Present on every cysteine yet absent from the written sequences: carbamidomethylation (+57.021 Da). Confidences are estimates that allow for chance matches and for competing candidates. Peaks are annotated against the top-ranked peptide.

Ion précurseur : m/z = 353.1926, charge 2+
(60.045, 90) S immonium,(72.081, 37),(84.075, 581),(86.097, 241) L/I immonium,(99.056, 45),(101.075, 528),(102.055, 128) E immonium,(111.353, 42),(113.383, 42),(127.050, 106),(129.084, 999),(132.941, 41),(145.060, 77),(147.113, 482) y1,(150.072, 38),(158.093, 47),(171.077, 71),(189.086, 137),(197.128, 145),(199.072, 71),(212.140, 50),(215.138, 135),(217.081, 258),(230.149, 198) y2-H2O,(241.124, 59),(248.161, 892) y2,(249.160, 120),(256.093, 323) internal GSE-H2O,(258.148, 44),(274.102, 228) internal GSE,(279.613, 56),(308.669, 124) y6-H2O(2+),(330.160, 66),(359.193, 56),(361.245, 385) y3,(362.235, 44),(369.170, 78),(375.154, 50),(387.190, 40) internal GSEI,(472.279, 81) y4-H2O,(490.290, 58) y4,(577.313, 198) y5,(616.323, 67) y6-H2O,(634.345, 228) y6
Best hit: AGSEITK
Reliability: confident, 99%
Molecular formula: C29H52N8O12
Monoisotopic mass: 704.3705 Da
Cleavages seen: 6 of 6
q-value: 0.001
Protein: PTS system, mannose-specific IID component (SP_0282, A0A0H2UNG8)
Protein positions: 165-171
Taxon: Streptococcus pneumoniae
Measured neutral mass: 704.371 Da
Order not fixed by the main ion series: none

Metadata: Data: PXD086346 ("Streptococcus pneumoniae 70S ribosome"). The sample originates from Streptococcus pneumoniae TIGR4. Recorded for this sample: strain: TIGR4; material: purified 70S ribosome; extract: in-gel trypsin digest, three gel slices. Enzyme: trypsin. Acquired on Q Exactive HF.